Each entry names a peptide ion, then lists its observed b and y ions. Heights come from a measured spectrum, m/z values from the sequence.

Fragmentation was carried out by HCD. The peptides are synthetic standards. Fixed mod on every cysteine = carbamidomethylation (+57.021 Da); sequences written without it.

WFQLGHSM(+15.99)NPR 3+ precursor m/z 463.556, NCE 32
175.119 17 y1
272.172 38 y2
310.645 2 y5^2
334.155 17 b2
379.174 60 y6^2
386.215 21 y3
407.685 57 y7^2
464.227 66 y8^2
502.226 2 b8^2
528.256 16 y9^2
533.250 26 y4
601.790 81 y10^2
620.282 100 y5
757.341 23 y6
814.362 79 y7
927.447 42 y8

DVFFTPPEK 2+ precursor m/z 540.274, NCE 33
147.113 13 y1
215.103 29 b2
276.155 2 y2
362.171 8 b3
373.208 16 y3
470.261 100 y4
571.309 32 y5
718.377 19 y6
865.445 25 y7

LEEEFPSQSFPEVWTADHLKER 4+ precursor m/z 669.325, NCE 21
243.134 8 b2
494.256 29 y12^3
501.219 4 b4
543.279 4 y13^3
578.299 5 y9^2
614.976 3 y15^3
627.833 3 y10^2
648.288 16 b5
676.338 22 y17^3
692.354 3 y11^2
725.360 8 y18^3
740.881 100 y12^2
811.389 5 y20^3
814.415 10 y13^2
857.931 30 y14^2
921.960 6 y15^2
960.431 3 b8
965.476 3 y16^2
1014.003 3 y17^2
1047.463 7 b9
1194.531 3 b10

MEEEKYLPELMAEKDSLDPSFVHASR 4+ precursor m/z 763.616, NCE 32
175.119 18 y1
235.627 36 y4^2
261.090 22 b2
262.151 10 y2
285.161 9 y5^2
333.188 29 y3
358.696 10 y6^2
390.133 10 b3
402.212 7 y7^2
450.738 100 y8^2
470.247 80 y4
486.916 5 y13^3
508.251 5 y9^2
519.176 14 b4
553.609 6 y15^3
569.315 43 y5
575.260 7 b9^2
631.802 5 b10^2
647.271 7 b5
665.823 7 y12^2
710.349 19 y19^3
716.384 28 y6
729.870 10 y13^2
794.392 9 y14^2
802.398 6 y21^3
803.416 25 y7
810.334 18 b6
829.910 12 y15^2
895.431 14 y16^2
900.469 74 y8
923.418 40 b7
951.973 12 y17^2
1015.496 20 y9
1016.494 11 y18^2
1065.020 22 y19^2
1076.495 41 b18^2
1121.562 7 y20^2
1149.513 20 b9
1215.612 5 y11
1262.597 14 b10

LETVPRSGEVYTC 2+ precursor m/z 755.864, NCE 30
179.048 77 y1
243.134 29 b2
280.096 100 y2
344.182 25 b3
443.159 14 y3
969.500 22 b9
1068.478 72 y9
1231.632 46 b11
1268.594 30 y11
1332.679 17 b12

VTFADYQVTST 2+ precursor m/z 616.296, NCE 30
120.066 70 y1
201.123 92 b2
207.098 100 y2
308.145 24 y3
348.192 9 b3
407.214 5 y4
419.229 14 b4
534.256 24 b5
535.272 10 y5
697.319 22 b6
698.336 3 y6
825.378 56 b7
924.446 14 b8

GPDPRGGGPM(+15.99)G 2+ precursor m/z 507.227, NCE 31
155.081 36 b2
223.075 6 y2
270.108 65 b3
319.156 6 b7^2
320.127 31 y3
347.667 7 b8^2
372.677 8 y8^2
377.149 5 y4
396.193 71 b9^2
469.711 48 b10^2
478.716 17 y10^2
523.262 4 b5
580.284 4 b6
637.305 14 b7
647.293 4 y7
694.327 72 b8
744.346 100 y8
791.379 5 b9
859.373 22 y9

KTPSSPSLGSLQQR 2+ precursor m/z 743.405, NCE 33
175.119 12 y1
230.150 25 b2
303.178 5 y2
414.235 2 b4
431.236 7 y3
493.275 33 y9^2
501.267 4 b5
528.290 14 b11^2
536.791 19 y10^2
544.320 6 y4
580.307 2 y11^2
628.833 99 y12^2
631.352 11 y5
679.357 19 y13^2
688.374 53 y6
798.436 1 b8
801.458 15 y7
888.490 16 y8
985.543 100 y9
1055.573 2 b11
1072.575 29 y10
1159.607 27 y11
1256.659 78 y12
1357.707 9 y13

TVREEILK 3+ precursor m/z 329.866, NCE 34
147.113 100 y1
179.116 2 b3^2
201.123 8 b2
243.637 4 b4^2
260.197 41 y2
308.158 1 b5^2
357.224 16 b3
373.281 6 y3
394.237 14 y6^2
443.771 15 y7^2
486.267 39 b4
502.324 2 y4
615.310 25 b5
631.366 1 y5
728.394 2 b6

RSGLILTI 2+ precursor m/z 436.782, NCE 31
132.102 33 y1
233.150 49 y2
301.162 2 b3
371.235 6 b7^2
414.246 30 b4
527.330 100 b5
640.414 85 b6
741.462 26 b7

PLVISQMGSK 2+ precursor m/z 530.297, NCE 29
147.113 5 y1
211.144 73 b2
234.145 1 y2
291.166 7 y3
310.213 30 b3
422.207 9 y4
423.297 3 b4
550.265 4 y5
637.297 35 y6
750.381 61 y7
849.450 100 y8
962.534 30 y9

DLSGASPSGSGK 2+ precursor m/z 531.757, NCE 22
204.134 2 y2
229.118 47 b2
316.150 20 b3
373.172 3 b4
417.701 30 y10^2
444.209 15 b5
474.243 3 y11^2
531.241 30 b6
532.273 88 y6
619.305 38 y7
690.342 14 y8
747.363 39 y9
834.395 100 y10

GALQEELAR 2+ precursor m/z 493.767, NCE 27
129.066 7 b2
175.119 8 y1
242.150 47 b3
246.156 15 y2
359.240 13 y3
370.208 4 b4
373.196 14 y6^2
429.738 32 y7^2
465.256 1 y8^2
488.283 29 y4
499.251 3 b5
617.325 100 y5
628.294 1 b6
745.384 77 y6
858.468 14 y7

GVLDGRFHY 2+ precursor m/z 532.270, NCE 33
157.097 30 b2
182.081 16 y1
270.181 4 b3
319.140 11 y2
340.169 20 y5^2
373.203 1 b7^2
385.208 1 b4
397.683 7 y6^2
441.733 11 b8^2
442.230 7 b5
454.225 46 y7^2
466.208 3 y3
503.759 7 y8^2
598.331 7 b6
622.310 2 y4
679.331 62 y5
745.399 10 b7
794.358 98 y6
882.458 9 b8
907.442 100 y7